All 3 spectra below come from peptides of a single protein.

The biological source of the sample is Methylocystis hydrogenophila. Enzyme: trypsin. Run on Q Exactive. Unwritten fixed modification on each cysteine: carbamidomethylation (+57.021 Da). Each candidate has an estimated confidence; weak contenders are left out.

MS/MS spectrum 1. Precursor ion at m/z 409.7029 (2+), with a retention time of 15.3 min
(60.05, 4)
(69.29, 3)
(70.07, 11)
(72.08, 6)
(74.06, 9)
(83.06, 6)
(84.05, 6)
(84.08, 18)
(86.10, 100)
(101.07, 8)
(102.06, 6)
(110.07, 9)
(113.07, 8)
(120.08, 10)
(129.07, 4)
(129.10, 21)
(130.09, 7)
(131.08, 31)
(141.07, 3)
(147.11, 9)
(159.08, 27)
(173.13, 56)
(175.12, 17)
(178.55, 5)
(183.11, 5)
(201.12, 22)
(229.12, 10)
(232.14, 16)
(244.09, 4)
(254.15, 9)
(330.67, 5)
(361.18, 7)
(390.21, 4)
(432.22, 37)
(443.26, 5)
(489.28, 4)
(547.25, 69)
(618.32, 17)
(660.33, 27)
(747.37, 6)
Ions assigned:
175.12	y1 +R
232.14	y2 +G
361.18	y3 +E
432.22	y4 +A
547.25	y5 +D
660.33	y6 +L
330.67	y6^2
747.37	y7 +S
159.08	b2 +AS
141.07	b2-H2O
254.15	b3-H2O
131.08	a2
173.13	int. SL-CO
183.11	int. SL-H2O
201.12	int. SL
229.12	int. LD
60.05	S immonium
84.05	E-H2O immonium
86.10	L/I immonium
102.06	E immonium
Sequence: ASLDAEGR, probability 99%

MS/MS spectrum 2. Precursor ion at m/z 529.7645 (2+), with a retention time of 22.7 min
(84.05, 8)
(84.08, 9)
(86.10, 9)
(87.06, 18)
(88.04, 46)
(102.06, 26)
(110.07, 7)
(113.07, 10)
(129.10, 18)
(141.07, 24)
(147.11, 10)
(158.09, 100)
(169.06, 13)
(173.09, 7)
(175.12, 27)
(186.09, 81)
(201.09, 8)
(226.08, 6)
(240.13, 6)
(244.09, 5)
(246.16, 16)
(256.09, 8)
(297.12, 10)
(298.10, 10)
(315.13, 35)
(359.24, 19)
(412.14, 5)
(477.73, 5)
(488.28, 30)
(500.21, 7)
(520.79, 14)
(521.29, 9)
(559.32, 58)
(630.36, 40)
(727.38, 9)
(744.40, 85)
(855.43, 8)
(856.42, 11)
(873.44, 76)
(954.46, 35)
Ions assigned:
175.12	y1 +R
246.16	y2 +A
359.24	y3 +L
488.28	y4 +E
559.32	y5 +A
630.36	y6 +A
744.40	y7 +N
873.44	y8 +E
186.09	b2 +NA
315.13	b3 +E
500.21	b5 +NA
727.38	y7-NH3
855.43	y8-H2O
856.42	y8-NH3
169.06	b2-NH3
297.12	b3-H2O
298.10	b3-NH3
412.14	b4-NH3
87.06	a1
158.09	a2
173.09	int. AE-CO
201.09	int. AE
226.08	int. EN-H2O
244.09	int. EN
84.05	E-H2O immonium
86.10	L/I immonium
102.06	E immonium
Sequence: NAENAAELAR, probability 99%

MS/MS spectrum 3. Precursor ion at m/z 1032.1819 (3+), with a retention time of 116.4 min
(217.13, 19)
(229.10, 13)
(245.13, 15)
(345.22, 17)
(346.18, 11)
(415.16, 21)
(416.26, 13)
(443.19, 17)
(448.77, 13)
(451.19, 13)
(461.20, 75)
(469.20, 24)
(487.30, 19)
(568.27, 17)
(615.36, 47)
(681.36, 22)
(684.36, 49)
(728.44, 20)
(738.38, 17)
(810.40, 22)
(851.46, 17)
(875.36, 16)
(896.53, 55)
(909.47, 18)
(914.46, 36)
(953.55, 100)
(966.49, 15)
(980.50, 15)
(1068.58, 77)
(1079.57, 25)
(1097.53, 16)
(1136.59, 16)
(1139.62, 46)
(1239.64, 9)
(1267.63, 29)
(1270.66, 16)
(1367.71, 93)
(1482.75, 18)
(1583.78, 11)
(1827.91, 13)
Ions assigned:
345.22	y3 +GLR
416.26	y4 +A
487.30	y5 +A
615.36	y6 +Q
728.44	y7 +I
896.53	y9 +PA
448.77	y9^2
953.55	y10 +G
1068.58	y11 +D
1139.62	y12 +A
1270.66	y13 +M
1367.71	y14 +P
684.36	y14^2
1482.75	y15 +D
1583.78	y16 +T
1827.91	y18 +PF
914.46	y18^2
738.38	b9
851.46	b10 +I
980.50	b11 +E
1079.57	b12 +V
1136.59	b13 +G
1267.63	b14 +M
1239.64	a14
217.13	int. PF-CO
229.10	int. MP
245.13	int. PF
346.18	int. PFT
415.16	int. DPMA
461.20	int. PFTD
469.20	int. PGAGAD
Sequence: GLPGAGADVIEVGMPFTDPMADGPAIQAAGLR, probability 99%

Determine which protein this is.
Tryptophan synthase alpha chain (trpA, A0ABX6ELJ0, Methylocystis rosea).

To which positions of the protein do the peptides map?
GLPGAGADVIEVGMPFTDPMADGPAIQAAGLR (40-71), NAENAAELAR (217-226), ASLDAEGR (243-250).

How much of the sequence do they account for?
17% (50 of 288 residues).